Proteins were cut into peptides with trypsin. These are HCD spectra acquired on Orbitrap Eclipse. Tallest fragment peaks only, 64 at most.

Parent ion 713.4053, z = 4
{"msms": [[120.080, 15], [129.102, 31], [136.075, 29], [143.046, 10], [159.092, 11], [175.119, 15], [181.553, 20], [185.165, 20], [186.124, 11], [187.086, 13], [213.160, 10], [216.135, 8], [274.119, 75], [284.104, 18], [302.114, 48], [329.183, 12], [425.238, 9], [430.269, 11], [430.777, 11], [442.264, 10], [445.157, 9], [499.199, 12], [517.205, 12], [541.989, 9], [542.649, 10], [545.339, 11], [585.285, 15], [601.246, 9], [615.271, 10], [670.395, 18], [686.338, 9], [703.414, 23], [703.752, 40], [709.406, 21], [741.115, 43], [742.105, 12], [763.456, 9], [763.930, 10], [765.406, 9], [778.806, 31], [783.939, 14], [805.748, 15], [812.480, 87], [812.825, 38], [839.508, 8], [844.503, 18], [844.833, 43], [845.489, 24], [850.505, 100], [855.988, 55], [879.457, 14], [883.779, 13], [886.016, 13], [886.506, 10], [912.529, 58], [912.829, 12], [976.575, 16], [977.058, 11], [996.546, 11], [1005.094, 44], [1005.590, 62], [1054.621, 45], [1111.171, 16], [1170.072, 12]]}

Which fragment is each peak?
y1 +R (175.119); y4 +EKI (545.339); y7++ +SKV (430.269); y12++ (763.930); y13++ +P (812.480); y13+++ (541.989); y14++ +S (855.988); y15++ +L (912.529); y16++ +K (976.575); y17++ +G (1005.094); y17+++ (670.395); y18++ +V (1054.621); y18+++ (703.414); y19++ +I (1111.171); y19+++ (741.115); y20+++ +L (778.806); y22+++ +NT (850.505); b2 +DW (302.114); b4 +NT (517.205); b17++ (996.546); b2-H2O (284.104); b4-H2O (499.199); a2 (274.119); internal IV-CO (185.165); internal GK (186.124); internal IV (213.160); internal SK (216.135); internal NTL (329.183); internal NTLI (442.264); internal PWIRPD (765.406); immonium W (159.092); y18+++ M+1 (703.752); y17++ M+1 (1005.590)

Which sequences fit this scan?
DWNTLIVGKLSPWIRPDSKVEKIR (very high)

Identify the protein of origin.
Protein arginine N-methyltransferase 5 (PRMT5, O14744), residues 77 to 100.

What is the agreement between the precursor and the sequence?
The calculated m/z comes out at 713.4052, for an error of +0.2 ppm.

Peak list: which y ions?
y1, y4, y7, y12, y13, y14, y15, y16, y17, y18, y19, y20 and y22.